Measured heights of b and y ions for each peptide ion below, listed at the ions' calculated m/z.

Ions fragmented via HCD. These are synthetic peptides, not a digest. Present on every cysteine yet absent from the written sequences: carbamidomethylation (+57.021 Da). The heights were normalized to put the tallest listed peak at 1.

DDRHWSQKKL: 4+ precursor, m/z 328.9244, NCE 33
524.221 = 1.000 <b4> / 387.162 = 0.780 <b3> / 260.197 = 0.570 <y2> / 132.102 = 0.390 <y1> / 262.614 = 0.350 <b4++> / 399.170 = 0.290 <b6++>
355.654 = 0.250 <b5++> / 388.292 = 0.230 <y3> / 463.199 = 0.160 <b7++> / 603.382 = 0.120 <y5> / 302.195 = 0.110 <y5++> / 394.532 = 0.110 <b9+++>
710.300 = 0.100 <b5> / 527.247 = 0.090 <b8++> / 797.333 = 0.090 <b6> / 231.061 = 0.080 <b2> / 399.888 = 0.050 <y9+++> / 925.391 = 0.050 <b7>

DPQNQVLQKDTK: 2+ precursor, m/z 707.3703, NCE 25
649.857 = 1.000 <y11++> / 248.160 = 0.100 <y2> / 601.330 = 0.070 <y10++> / 1166.580 = 0.060 <b10> / 732.425 = 0.050 <y6> / 363.187 = 0.040 <y3>
491.282 = 0.040 <y4> / 583.247 = 0.040 <b5> / 682.315 = 0.040 <b6> / 1073.595 = 0.040 <y9> / 147.113 = 0.030 <y1> / 455.188 = 0.030 <b4>
619.341 = 0.030 <y5> / 795.400 = 0.030 <b7> / 831.493 = 0.030 <y7> / 923.458 = 0.020 <b8> / 959.552 = 0.020 <y8> / 1051.553 = 0.020 <b9>
1267.628 = 0.020 <b11> / 341.146 = 0.010 <b3> / 634.318 = 0.010 <b11++>

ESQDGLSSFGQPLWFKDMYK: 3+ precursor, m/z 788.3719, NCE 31
1227.623 = 1.000 <y9> / 867.421 = 0.380 <y14++> / 831.407 = 0.350 <y6> / 1017.486 = 0.350 <y7> / 614.315 = 0.300 <y9++> / 147.113 = 0.210 <y1>
684.339 = 0.210 <y5> / 310.176 = 0.170 <y2> / 952.474 = 0.170 <y16++> / 556.244 = 0.160 <y4> / 780.389 = 0.160 <y12++> / 1412.703 = 0.150 <y11>
706.855 = 0.140 <y11++> / 823.905 = 0.140 <y13++> / 1009.988 = 0.140 <y17++> / 441.217 = 0.130 <y3> / 1130.570 = 0.090 <y8> / 509.247 = 0.070 <y7++>
923.963 = 0.070 <y15++> / 217.082 = 0.060 <b2> / 565.789 = 0.040 <y8++> / 630.273 = 0.040 <b6> / 1355.682 = 0.030 <y10>

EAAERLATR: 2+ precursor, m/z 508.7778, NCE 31
444.257 = 1.000 <y8++> / 175.119 = 0.550 <y1> / 308.698 = 0.360 <y5++> / 460.288 = 0.200 <y4> / 842.437 = 0.200 <b8> / 201.087 = 0.150 <b2>
347.204 = 0.130 <y3> / 276.167 = 0.080 <y2> / 408.738 = 0.070 <y7++> / 557.268 = 0.060 <b5> / 272.124 = 0.050 <b3> / 741.389 = 0.040 <b7>
373.219 = 0.030 <y6++> / 670.352 = 0.030 <b6>

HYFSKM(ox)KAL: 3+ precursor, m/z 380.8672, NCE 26
301.130 = 1.000 <b2> / 420.736 = 0.570 <y7++> / 132.102 = 0.290 <y1> / 448.198 = 0.230 <b3> / 478.269 = 0.190 <y4> / 505.250 = 0.170 <b8++>
693.396 = 0.150 <y6> / 331.234 = 0.110 <y3> / 469.731 = 0.110 <b7++> / 203.139 = 0.100 <y2> / 535.230 = 0.100 <b4> / 840.465 = 0.080 <y7>
606.364 = 0.060 <y5>

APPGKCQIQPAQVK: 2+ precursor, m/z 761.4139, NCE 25
725.895 = 1.000 <y13++> / 1353.731 = 0.810 <y12> / 169.097 = 0.430 <b2> / 677.369 = 0.430 <y12++> / 542.330 = 0.310 <y5> / 1071.562 = 0.270 <y9>
980.498 = 0.240 <b9> / 638.827 = 0.210 <b12++> / 688.361 = 0.170 <b13++> / 852.440 = 0.120 <b8> / 739.356 = 0.110 <b7> / 451.266 = 0.090 <b5>
1256.678 = 0.080 <y11>

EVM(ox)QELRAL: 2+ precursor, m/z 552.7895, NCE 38
729.425 = 1.000 <y6> / 472.324 = 0.930 <y4> / 601.367 = 0.780 <y5> / 359.240 = 0.540 <y3> / 876.461 = 0.250 <y7> / 132.102 = 0.170 <y1>
229.118 = 0.130 <b2> / 203.139 = 0.070 <y2> / 438.734 = 0.040 <y7++>

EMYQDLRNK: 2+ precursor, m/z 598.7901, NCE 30
936.490 = 1.000 <y7> / 468.749 = 0.970 <y7++> / 645.368 = 0.870 <y5> / 773.426 = 0.760 <y6> / 530.341 = 0.580 <y4> / 261.090 = 0.560 <b2>
534.269 = 0.380 <y8++> / 417.257 = 0.240 <y3> / 261.156 = 0.150 <y2> / 1050.467 = 0.140 <b8> / 147.113 = 0.120 <y1> / 387.217 = 0.090 <y6++>
424.154 = 0.070 <b3>